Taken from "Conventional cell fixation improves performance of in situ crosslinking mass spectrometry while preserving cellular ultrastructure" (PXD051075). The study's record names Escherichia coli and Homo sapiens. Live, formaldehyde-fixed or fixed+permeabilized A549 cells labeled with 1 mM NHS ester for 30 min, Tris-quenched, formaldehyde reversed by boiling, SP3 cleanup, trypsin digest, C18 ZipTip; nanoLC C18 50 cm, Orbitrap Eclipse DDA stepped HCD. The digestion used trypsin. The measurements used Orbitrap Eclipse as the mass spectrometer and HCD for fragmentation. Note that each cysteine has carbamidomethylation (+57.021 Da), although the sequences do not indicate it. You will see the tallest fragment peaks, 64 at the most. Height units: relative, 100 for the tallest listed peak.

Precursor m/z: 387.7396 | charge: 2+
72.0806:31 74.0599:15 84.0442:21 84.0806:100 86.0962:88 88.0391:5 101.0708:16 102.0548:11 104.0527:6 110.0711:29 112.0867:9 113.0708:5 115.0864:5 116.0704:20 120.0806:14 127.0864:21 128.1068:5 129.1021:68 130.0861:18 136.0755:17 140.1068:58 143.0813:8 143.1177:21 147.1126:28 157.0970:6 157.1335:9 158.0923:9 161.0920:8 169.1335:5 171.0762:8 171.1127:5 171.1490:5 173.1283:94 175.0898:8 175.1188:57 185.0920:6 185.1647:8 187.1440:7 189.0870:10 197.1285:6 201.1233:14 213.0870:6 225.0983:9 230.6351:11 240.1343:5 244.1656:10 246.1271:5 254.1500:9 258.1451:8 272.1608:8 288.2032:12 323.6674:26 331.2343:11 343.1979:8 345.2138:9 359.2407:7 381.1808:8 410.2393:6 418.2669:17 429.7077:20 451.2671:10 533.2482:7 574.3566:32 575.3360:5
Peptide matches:
#1 TVGVSK(prop)K (prob. 70%)
#2 other (prob. 30%)
Interpreted peaks: [(147.11, "y1"), (331.23, "y2"), (418.27, "y3"), (574.36, "y5"), (201.12, "b2"), (258.15, "b3"), (129.10, "y1-H2O"), (130.09, "y1-NH3"), (240.13, "b3-H2O"), (74.06, "a1"), (173.13, "a2"), (343.20, "internal VGVS"), (72.08, "immonium V"), (84.08, "immonium K-NH3")]